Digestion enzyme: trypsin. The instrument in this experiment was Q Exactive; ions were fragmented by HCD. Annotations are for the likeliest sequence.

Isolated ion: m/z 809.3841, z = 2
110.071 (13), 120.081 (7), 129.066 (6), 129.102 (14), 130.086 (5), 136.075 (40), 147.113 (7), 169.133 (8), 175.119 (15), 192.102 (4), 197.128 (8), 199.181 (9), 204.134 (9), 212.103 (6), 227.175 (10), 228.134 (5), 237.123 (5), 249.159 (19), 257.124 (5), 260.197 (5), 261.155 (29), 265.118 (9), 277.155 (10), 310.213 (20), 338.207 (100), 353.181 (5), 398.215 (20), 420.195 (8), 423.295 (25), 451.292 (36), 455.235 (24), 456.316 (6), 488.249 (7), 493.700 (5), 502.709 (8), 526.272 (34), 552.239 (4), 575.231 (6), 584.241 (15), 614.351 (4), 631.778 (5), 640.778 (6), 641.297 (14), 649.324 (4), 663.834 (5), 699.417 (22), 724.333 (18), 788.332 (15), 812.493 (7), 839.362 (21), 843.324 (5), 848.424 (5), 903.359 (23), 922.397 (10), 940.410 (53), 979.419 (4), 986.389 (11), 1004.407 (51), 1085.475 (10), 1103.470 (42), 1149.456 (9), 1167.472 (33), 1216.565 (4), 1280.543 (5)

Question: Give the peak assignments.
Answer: 147.113 y1 +K, 204.134 y2 +G, 261.155 y3 +G, 398.215 y4 +H, 455.235 y5 +G, 526.272 y6 +A, 641.297 y7 +D, 788.332 y8 +M(ox), 903.359 y9 +D, 1004.407 y10 +T, 502.709 y10 2+, 1167.472 y11 +Y, 584.241 y11 2+, 1280.543 y12 +L, 640.778 y12 2+, 338.207 b3 +(pyro)-QLL, 451.292 b4 +L, 614.351 b5 +Y, 129.102 y1-H2O, 130.086 y1-NH3, 724.333 y8-CH4SO, 839.362 y9-CH4SO, 940.410 y10-CH4SO, 986.389 y10-H2O, 493.700 y10-H2O 2+, 1103.470 y11-CH4SO, 1149.456 y11-H2O, 552.239 y11-CH4SO 2+, 575.231 y11-H2O 2+, 631.778 y12-H2O 2+, 197.128 a2, 310.213 a3, 423.295 a4, 129.066 internal-AG, 199.181 internal-LL-CO, 227.175 internal-LL, 237.123 internal-YT-CO, 249.159 internal-LY-CO, 265.118 internal-YT, 277.155 internal-LY, 110.071 immonium H, 136.075 immonium Y

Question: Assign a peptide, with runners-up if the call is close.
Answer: (pyro)-QLLLYTDM(ox)DAGHGGK [almost certain, 99%]

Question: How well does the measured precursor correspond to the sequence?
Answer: A theoretical m/z of 809.3825 puts the error at +2.0 ppm.

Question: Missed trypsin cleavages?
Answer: Missed sites: 0.